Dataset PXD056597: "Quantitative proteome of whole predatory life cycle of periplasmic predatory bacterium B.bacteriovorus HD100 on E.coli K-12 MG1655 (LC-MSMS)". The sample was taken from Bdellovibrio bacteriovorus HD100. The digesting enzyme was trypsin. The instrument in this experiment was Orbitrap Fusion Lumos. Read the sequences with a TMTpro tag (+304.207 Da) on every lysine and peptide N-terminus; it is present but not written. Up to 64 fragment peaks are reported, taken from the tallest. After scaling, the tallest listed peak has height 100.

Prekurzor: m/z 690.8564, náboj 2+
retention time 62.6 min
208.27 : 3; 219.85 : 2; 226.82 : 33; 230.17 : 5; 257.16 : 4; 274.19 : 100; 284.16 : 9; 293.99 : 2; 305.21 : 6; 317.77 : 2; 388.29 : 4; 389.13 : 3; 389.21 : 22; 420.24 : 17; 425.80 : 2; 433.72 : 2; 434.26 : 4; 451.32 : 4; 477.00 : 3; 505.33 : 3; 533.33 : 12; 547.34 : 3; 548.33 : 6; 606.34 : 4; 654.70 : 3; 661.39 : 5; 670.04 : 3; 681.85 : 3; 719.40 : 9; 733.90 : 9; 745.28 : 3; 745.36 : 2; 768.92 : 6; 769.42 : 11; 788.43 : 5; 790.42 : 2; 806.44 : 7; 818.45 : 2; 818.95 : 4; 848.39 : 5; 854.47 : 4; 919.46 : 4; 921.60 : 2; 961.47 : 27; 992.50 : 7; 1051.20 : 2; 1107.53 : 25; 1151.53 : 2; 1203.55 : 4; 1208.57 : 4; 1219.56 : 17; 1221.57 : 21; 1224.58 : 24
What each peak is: 257.16: y2-17, 274.19: y2, 305.21: cleaved tag, 389.13: int SADD, 389.21: y3, 420.24: b1, 505.33: a2, 533.33: b2, 681.85: p-18^2+, 719.40: b3, 788.43: b4-18, 806.44: b4, 848.39: y7, 961.47: y8, 992.50: b6, 1107.53: b7
Proposed sequence: DLWSADDVR
ID confidence: 0.99
Formula: C54[13C]7H94N14[15N]2O20 | Error: -1.7 ppm | Backbone bonds with an ion: 6 of 8 | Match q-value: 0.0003